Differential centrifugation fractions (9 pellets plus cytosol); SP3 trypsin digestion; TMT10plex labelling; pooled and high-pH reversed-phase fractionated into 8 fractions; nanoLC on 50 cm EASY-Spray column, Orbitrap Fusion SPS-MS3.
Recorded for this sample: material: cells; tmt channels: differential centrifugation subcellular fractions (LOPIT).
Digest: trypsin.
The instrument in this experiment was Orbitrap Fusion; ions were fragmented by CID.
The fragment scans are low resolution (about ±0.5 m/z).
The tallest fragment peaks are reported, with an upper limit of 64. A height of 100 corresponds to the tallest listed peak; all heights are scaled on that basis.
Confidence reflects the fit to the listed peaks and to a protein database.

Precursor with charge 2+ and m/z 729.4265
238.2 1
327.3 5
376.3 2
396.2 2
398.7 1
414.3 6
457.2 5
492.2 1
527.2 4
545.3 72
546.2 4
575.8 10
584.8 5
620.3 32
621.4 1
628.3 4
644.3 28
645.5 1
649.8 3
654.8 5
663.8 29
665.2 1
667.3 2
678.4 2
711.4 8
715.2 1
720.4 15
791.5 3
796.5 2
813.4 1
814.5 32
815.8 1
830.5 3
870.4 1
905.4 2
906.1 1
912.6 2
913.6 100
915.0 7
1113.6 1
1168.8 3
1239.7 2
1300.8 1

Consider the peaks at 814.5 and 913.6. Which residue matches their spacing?
The match is valine (V): gap 99.1, residue mass 99.1.

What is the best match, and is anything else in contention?
(tmt)-VAEVSVVPSAASL (secure, 99%)

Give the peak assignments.
527.2 is y6-H2O, 545.3 is y6, 546.2 is y6 iso1, 628.3 is b4, 644.3 is y7, 645.5 is y7 iso1, 720.4 is precursor-H2O²⁺, 796.5 is b6-H2O, 814.5 is b6, 830.5 is y9, 913.6 is b7, 1168.8 is b10, 1239.7 is b11

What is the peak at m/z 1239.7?
m/z 1239.7 represents b11, namely the first 11 residues (VAEVSVVPSAA), charge 1+.